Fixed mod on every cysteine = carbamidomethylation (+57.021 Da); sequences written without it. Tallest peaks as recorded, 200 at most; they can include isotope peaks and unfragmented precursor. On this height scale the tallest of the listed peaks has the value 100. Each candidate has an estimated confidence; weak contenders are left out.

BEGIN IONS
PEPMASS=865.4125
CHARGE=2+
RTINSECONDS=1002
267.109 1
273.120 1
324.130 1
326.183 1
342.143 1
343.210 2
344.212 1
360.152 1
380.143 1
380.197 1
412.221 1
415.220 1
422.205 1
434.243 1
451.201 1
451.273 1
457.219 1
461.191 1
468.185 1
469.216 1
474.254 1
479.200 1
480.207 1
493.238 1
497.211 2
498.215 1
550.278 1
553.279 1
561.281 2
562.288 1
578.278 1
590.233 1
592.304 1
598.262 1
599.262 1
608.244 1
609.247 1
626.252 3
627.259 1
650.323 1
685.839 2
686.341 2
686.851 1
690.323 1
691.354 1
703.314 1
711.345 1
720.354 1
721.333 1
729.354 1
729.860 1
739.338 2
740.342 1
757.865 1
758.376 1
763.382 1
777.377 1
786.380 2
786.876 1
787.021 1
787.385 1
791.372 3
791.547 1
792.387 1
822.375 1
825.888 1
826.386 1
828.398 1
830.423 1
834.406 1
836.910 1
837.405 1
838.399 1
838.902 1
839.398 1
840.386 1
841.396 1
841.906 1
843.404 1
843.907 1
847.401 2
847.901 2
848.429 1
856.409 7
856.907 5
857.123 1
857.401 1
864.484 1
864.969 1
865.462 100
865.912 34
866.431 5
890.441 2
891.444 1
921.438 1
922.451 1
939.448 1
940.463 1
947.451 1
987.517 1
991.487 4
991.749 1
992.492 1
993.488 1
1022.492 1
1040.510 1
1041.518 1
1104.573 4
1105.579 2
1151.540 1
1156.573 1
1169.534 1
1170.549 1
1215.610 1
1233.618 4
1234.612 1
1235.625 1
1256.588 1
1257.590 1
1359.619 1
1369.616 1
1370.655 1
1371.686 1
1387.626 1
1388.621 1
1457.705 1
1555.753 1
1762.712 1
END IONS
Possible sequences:
1) GTGGSHELTVTESMPAR (0.99)
Modifications: none
Calculated mass: 1728.8101 Da
Error: +0.2 ppm
Backbone bonds with an ion: 14 of 16
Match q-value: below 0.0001
Protein match: Heat shock protein 70 family protein (MXAN_5323, Q1D1K0)
Position in protein: 594-610
Observed mass: 1728.810 Da
Residues whose order the peaks leave open: P15-R17
Peak identities: 343.210 is y3, 474.254 is y4, 561.281 is y5, 690.323 is y6, 791.372 is y7, 890.441 is y8, 991.487 is y9, 1104.573 is y10, 1233.618 is y11, 685.839 is y12++, 1457.705 is y13, 729.354 is y13++, 757.865 is y14++, 786.380 is y15++, 836.910 is y16++, 273.120 is b4, 360.152 is b5, 497.211 is b6, 626.252 is b7, 739.338 is b8, 840.386 is b9, 939.448 is b10, 1040.510 is b11, 1169.534 is b12, 1256.588 is b13, 1387.626 is b14, 326.183 is y3-NH3, 457.219 is y4-NH3, 1215.610 is y11-H2O, 720.354 is y13-H2O++, 777.377 is y15-H2O++, 828.398 is y16-NH3++, 342.143 is b5-H2O, 479.200 is b6-H2O, 608.244 is b7-H2O, 721.333 is b8-H2O, 822.375 is b9-H2O, 921.438 is b10-H2O, 1022.492 is b11-H2O, 1151.540 is b12-H2O, 1369.616 is b14-H2O, 469.216 is a6, 598.262 is a7, 711.345 is a8, 1359.619 is a14, 856.409 is precursor-H2O++, 267.109 is int HE, 344.212 is y3 isotope, 480.207 is b6-H2O isotope, 498.215 is b6 isotope, 562.288 is y5 isotope, 599.262 is a7 isotope, 609.247 is b7-H2O isotope, 627.259 is b7 isotope, 686.341 is y12++ isotope, 729.860 is y13++ isotope, 740.342 is b8 isotope, 786.876 is y15++ isotope, 837.405 is y16++ isotope, 841.396 is b9 isotope, 856.907 is precursor-H2O++ isotope, 857.401 is precursor-H2O++ 2nd isotope, 891.444 is y8 isotope, 992.492 is y9 isotope, 993.488 is y9 2nd isotope, 1041.518 is b11 isotope, 1105.579 is y10 isotope, 1234.612 is y11 isotope, 1235.625 is y11 2nd isotope, 1257.590 is b13 isotope, 1388.621 is b14 isotope

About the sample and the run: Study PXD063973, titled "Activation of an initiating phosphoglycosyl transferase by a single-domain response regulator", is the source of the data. Biological source: Myxococcus xanthus DK 1622. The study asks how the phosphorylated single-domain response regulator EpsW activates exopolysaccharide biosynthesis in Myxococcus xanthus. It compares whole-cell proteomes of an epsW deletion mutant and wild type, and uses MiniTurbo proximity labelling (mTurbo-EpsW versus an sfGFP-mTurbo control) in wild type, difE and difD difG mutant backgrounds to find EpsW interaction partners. Sample details: strain: DK1622 background; material: cells. The digest was prepared with trypsin. The instrument in this experiment was Orbitrap Exploris 480; ions were fragmented by HCD.